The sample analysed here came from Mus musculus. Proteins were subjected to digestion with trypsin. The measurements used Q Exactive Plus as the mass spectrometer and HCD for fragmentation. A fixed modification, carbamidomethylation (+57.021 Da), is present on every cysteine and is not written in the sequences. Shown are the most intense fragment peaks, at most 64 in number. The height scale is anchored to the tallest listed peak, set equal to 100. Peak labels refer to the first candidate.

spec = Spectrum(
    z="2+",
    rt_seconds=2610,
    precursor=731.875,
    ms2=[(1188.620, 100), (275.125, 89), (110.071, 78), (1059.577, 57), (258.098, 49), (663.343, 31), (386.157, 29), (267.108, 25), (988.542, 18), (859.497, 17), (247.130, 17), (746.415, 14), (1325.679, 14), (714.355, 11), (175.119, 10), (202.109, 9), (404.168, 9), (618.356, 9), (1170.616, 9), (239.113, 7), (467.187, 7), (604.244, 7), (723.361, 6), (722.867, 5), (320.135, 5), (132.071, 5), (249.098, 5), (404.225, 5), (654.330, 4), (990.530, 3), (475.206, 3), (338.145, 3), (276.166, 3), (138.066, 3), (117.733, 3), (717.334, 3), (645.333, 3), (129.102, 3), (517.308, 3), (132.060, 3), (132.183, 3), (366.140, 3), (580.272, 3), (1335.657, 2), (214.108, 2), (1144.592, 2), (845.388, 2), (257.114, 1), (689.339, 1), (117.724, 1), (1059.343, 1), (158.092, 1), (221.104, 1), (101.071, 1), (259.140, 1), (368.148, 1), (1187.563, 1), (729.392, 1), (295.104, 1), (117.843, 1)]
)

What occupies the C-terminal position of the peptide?
R = arginine.

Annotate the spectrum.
{"175.12": "y1+", "276.17": "y2+", "404.23": "y3+", "517.31": "y4+", "618.36": "y5+", "746.42": "y6+", "859.50": "y7+", "988.54": "y8+", "1059.58": "y9+", "1188.62": "y10+", "1325.68": "y11+", "663.34": "y11++", "275.13": "b2+", "404.17": "b3+", "475.21": "b4+", "604.24": "b5+", "717.33": "b6+", "845.39": "b7+", "158.09": "y1-NH3+", "259.14": "y2-NH3+", "729.39": "y6-NH3+", "1170.62": "y10-H2O+", "257.11": "b2-H2O+", "386.16": "b3-H2O+", "247.13": "a2+", "689.34": "a6+", "722.87": "parent-H2O++", "723.36": "parent-NH3++", "239.11": "internal HE-CO", "249.10": "internal HE-H2O", "267.11": "internal HE", "320.14": "internal HEA-H2O", "338.15": "internal HEA", "467.19": "internal HEAE", "101.07": "imm Q", "110.07": "imm H"}

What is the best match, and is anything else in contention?
1. HHEAEIQTLQTR (confidence 99%)

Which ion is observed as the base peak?
What appears at m/z 1188.620 is y10+, namely the last 10 residues (EAEIQTLQTR), charge 1+.

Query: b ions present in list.
b2, b3, b4, b5, b6 and b7.

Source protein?
Myosin phosphatase Rho-interacting protein (Q8C8T6), residues 739 to 750 (not unique: other genes encoding it, 1).